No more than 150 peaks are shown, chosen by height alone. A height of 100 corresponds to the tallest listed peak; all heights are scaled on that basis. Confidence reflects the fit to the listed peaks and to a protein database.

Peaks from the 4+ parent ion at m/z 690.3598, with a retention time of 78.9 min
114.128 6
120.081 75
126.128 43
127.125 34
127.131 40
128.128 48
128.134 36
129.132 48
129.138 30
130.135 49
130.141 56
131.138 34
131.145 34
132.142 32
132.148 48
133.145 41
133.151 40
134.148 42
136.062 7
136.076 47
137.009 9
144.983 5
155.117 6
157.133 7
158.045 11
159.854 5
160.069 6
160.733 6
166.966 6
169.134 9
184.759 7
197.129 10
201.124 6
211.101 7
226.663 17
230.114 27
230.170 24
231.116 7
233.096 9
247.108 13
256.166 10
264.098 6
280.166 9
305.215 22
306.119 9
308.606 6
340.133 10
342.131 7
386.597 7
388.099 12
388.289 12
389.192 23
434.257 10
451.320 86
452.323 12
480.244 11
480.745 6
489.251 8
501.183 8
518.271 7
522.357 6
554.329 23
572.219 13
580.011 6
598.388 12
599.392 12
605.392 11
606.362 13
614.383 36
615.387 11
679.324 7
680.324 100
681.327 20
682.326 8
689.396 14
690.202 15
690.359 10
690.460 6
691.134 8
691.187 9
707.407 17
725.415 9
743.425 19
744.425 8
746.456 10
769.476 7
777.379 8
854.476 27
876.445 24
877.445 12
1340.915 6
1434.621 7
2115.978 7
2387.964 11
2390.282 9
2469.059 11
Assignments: y1 +K(+304.21) 451.32, y2 +Y 614.38, y3 +E 743.43, b1 +(+304.21)-E 434.26, b3 +MD 680.32, b4 +P 777.38, b5 +V 876.45, y3-18 725.42, p(4+) 690.36, immonium Y 136.08, tag ion 305.22, tag reporter 126.13, tag reporter 127.13, tag reporter 127.13, tag reporter 128.13, tag reporter 128.13, tag reporter 129.13, tag reporter 129.14, tag reporter 130.14, tag reporter 130.14, tag reporter 131.14, tag reporter 131.15, tag reporter 132.14, tag reporter 132.15, tag reporter 133.15, tag reporter 133.15, tag reporter 134.15, y1 iso1 452.32, y2 iso1 615.39, b3 iso1 681.33, b3 iso2 682.33, y3 iso1 744.43, b5 iso1 877.45
Sequence: (+304.21)-EMDPVTQLYTMTSTLEYK(+304.21)
Conf.: 90%
Modifications: a TMTpro tag on the N-terminus and a TMTpro tag on K18; Elemental formula: C110[13C]14H198N22[15N]4O39S2; Share of listed intensity explained: 61%; Bonds covered: 7 of 17; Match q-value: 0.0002; Precursor neutral mass: 2757.410 Da

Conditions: Species: Homo sapiens. Sample details: strain: LNCaP; material: nuclear lysate. The sample was digested using trypsin. Instrument used: Orbitrap Exploris 480. Fragmentation used: HCD.